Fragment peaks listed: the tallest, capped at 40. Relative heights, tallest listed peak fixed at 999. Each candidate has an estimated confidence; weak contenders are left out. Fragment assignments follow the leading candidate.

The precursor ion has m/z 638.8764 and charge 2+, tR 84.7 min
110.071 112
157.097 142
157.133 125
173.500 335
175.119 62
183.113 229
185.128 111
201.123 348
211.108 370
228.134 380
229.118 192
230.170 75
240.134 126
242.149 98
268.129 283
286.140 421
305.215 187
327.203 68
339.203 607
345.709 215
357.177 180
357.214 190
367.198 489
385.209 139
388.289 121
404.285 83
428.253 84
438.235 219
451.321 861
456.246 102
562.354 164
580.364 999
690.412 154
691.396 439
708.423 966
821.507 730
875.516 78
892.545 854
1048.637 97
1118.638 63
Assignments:
580.364,y2+
708.423,y3+
451.321,y1+
892.545,y5+
821.507,y4+
367.198,b4-H2O+
691.396,y3-NH3+
286.140,b3+
228.134,int GVA
211.108,b2-H2O+
201.123,a2+
268.129,b3-H2O+
438.235,b5-H2O+
229.118,b2+
357.214,a4+
305.215,cleaved tag
562.354,y2-H2O+
690.412,y3-H2O+
157.097,int VG
385.209,b4+
157.133,int AL-CO
185.128,int AL
456.246,b5+
242.149,int LQ
1048.637,y7+
428.253,a5+
875.516,y5-NH3+
327.203,int VGVA
Top hit: EVGVALQEK[TMTpro]
Assignment confidence: very strong, 99%
Alternative assignments: none
Molecular formula: C50[13C]7H98N12[15N]2O18; Theoretical neutral mass: 1275.7359 Da; Mass error: +1.8 ppm; Intensity explained: 81%; Bond coverage: 7 of 8; Taxon: Mus musculus; Order not fixed by the main ion series: E1-V2

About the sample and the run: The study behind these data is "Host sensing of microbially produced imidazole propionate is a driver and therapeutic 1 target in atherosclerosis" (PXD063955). Sample from Mus musculus. The peptides result from digestion with trypsin. Fragmentation: HCD; instrument: Orbitrap Fusion.